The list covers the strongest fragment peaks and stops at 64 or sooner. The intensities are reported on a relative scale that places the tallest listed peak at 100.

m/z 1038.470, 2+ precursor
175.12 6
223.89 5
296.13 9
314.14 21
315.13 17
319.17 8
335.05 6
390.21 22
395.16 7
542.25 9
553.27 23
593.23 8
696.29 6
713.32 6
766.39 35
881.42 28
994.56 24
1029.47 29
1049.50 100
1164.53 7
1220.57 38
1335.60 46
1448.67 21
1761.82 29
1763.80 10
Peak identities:
ion	m/z
y1 +R	175.12
y3 +SG	319.17
y4 +A	390.21
y5 +Y	553.27
y7 +NV	766.39
y8 +D	881.42
y10 +PA	1049.50
y12 +GN	1220.57
y13 +D	1335.60
y14 +I	1448.67
y17 +PSE	1761.82
b3 +QGE	315.13
b4-NH3	395.16
p-H2O++	1029.47
int. EPS-H2O	296.13
int. EPS	314.14
int. PSEID	542.25
Putative peptide: QGEPSEIDGNPADNVYASGR, secure
Molecular formula: C85H130N26O35; Matched intensity: 86%; Protein match: Fe-S cluster assembly protein SufB (BruAb1_0940, Q57DI0); Residues: 131-150; Protein's organism: Brucella abortus

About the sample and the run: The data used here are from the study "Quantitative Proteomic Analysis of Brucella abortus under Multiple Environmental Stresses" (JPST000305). The material is from Brucella abortus. Conditions of this sample: strain: 104-M; material: cells. The proteins had been digested by trypsin. Measurements were performed with Q Exactive as the instrument.